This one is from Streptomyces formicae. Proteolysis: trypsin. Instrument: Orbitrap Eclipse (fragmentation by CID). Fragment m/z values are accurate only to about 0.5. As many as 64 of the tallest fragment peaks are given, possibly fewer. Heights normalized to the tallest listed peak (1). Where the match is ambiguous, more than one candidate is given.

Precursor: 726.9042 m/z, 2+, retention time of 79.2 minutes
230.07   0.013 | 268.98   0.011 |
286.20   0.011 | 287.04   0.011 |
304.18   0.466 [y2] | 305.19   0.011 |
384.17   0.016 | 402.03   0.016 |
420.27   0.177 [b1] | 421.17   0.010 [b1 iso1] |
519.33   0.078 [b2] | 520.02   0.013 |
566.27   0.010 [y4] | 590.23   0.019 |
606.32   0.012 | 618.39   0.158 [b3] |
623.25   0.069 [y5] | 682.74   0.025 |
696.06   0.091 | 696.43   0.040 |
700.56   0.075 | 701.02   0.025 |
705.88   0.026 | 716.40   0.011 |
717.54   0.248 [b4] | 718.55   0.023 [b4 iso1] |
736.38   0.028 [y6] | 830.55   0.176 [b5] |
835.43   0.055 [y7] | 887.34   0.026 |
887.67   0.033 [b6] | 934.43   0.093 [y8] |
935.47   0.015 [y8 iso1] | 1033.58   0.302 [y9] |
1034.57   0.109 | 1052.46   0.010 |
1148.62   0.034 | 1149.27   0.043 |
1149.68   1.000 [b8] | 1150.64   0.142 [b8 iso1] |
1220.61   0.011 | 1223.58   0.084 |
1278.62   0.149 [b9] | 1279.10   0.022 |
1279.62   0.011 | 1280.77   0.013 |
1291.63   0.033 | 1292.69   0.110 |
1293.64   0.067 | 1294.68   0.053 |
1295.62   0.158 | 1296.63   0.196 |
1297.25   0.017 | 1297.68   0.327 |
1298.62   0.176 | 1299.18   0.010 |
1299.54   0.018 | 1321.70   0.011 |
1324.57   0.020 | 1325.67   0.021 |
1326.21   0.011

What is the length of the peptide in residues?
Number of residues: 10.

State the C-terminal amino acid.
Arginine (R).

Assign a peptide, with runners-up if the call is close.
(tmtpro)-DVVVLGFDER (confidence 0.99)

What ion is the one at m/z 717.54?
Assignment for m/z 717.54: b4, i.e. the first 4 residues (DVVV), charge 1+.

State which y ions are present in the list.
y2, y4, y5, y6, y7, y8 and y9.

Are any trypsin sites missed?
Zero missed sites.